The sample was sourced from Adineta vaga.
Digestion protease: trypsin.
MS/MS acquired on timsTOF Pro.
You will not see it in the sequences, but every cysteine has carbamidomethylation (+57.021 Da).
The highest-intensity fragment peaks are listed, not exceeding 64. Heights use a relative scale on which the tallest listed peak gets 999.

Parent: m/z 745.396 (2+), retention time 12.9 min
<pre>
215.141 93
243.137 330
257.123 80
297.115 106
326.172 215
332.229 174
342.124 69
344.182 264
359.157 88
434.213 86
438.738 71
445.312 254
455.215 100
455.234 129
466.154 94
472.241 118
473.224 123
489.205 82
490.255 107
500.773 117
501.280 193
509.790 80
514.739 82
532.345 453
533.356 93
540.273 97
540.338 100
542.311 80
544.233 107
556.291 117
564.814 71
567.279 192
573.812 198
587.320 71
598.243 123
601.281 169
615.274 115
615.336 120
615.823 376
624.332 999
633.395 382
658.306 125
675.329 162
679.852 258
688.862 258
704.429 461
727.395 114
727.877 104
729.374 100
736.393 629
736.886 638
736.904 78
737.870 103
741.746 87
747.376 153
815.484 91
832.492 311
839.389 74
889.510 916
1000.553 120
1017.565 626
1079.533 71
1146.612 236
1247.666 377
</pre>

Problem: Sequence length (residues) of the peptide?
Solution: 14 residues long.

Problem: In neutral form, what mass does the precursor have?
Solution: By the relation M = (m/z − 1.00728) × 2, M is 1488.777 Da.

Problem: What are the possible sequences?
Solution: LETEQGQATSLGKK 99%

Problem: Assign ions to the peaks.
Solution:
- 624.332: y12++
- 889.510: y9+
- 736.886: precursor-NH3++
- 736.393: precursor-H2O++
- 1017.565: y10+
- 704.429: y7+
- 532.345: y5+
- 633.395: y6+
- 1247.666: y12+
- 615.823: y12-NH3++
- 243.137: b2+
- 832.492: y8+
- 344.182: b3+
- 679.852: y13-H2O++
- 688.862: y13++
- 445.312: y4+
- 1146.612: y11+
- 326.172: b3-H2O+
- 573.812: y11++
- 332.229: y3+
- 601.281: b5+
- 658.306: b6+
- 473.224: b4+
- 615.336: y12-H2O++
- 1000.553: y10-NH3+
- 500.773: y10-NH3++
- 455.215: b4-H2O+
- 215.141: a2+
- 359.157: internal TEQ
- 257.123: internal GQA
- 839.389: b8-H2O+